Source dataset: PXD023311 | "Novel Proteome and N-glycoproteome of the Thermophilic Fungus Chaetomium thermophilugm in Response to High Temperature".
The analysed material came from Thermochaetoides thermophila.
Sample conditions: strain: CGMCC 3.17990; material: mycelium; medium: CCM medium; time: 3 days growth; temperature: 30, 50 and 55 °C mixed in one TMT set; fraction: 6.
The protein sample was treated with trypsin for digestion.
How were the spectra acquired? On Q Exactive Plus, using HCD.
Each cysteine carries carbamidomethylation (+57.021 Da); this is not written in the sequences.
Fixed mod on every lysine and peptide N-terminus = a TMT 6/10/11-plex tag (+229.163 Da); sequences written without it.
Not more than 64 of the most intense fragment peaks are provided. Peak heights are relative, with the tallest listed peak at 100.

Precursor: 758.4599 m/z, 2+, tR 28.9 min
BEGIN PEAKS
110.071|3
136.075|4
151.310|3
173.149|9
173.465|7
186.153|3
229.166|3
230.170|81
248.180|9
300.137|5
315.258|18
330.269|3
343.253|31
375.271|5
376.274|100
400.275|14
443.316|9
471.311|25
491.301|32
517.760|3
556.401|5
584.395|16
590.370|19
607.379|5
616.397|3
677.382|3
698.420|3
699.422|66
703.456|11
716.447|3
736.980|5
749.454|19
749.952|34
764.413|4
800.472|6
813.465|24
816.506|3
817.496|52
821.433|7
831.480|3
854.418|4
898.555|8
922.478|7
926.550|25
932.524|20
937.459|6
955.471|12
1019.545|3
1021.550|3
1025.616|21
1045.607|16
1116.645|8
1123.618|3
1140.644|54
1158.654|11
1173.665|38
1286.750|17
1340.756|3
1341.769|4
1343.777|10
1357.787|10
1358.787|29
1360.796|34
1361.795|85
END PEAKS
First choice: LGALDNLVDK
Estimated confidence: confident
Mods: only the fixed ones
Elemental formula: C62[13C]8H120N14[15N]2O20
Theoretical neutral mass: 1514.9074 Da
Error: -1.4 ppm
Explained intensity: 69%
From protein: Uncharacterized protein (CTHT_0043090, G0SAQ2)
Protein positions: 6-15
Species: Chaetomium thermophilum
Measured neutral mass: 1514.905 Da
Residues whose order the peaks leave open: none
Fragment annotation:
376.274,y1
230.170,whole tag
699.422,b5
1140.644,b9
817.496,y5
1173.665,y9
749.952,precursor-NH3++
491.301,y2
343.253,b1
471.311,b3
926.550,b7
813.465,b6
1025.616,b8
932.524,y6
590.370,y3
749.454,precursor-H2O++
315.258,a1
584.395,b4
1045.607,y7
400.275,b2
703.456,y4
443.316,a3
898.555,a7
1116.645,y8
800.472,y5-NH3
556.401,a4
1123.618,b9-NH3